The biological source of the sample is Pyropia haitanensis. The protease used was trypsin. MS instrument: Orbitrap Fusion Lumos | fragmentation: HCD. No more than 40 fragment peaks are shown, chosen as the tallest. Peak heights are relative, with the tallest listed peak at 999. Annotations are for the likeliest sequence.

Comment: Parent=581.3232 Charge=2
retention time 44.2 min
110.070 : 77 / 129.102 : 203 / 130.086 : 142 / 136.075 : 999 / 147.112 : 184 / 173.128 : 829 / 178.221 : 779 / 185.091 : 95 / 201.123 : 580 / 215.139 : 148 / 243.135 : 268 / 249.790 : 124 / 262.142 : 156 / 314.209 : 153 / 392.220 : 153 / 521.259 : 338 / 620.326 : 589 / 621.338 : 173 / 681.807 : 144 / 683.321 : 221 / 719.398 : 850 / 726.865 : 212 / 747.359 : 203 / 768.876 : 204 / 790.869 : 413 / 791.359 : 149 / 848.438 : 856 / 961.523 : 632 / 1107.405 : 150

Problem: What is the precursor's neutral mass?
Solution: A neutral mass of 1160.632 Da follows from (m/z − 1.00728) × 2.

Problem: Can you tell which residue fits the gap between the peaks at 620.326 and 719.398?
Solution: It works out to 99.072, which fits valine (V) (residue mass 99.068).

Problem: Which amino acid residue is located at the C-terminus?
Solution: K = lysine.

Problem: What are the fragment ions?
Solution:
129.102	y1-H2O
130.086	y1-NH3
147.112	y1
173.128	a2
201.123	b2
215.139	LE-CO internal
243.135	LE internal
314.209	b3
392.220	y4
521.259	y5
620.326	y6
719.398	y7
848.438	y8
961.523	y9

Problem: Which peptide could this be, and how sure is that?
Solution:
- SLLEVVESSAK: confident, 99%

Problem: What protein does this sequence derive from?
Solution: Uncharacterized protein (I4F81_009075, A0ACC3C9E3, Pyropia yezoensis), residues 205 to 215.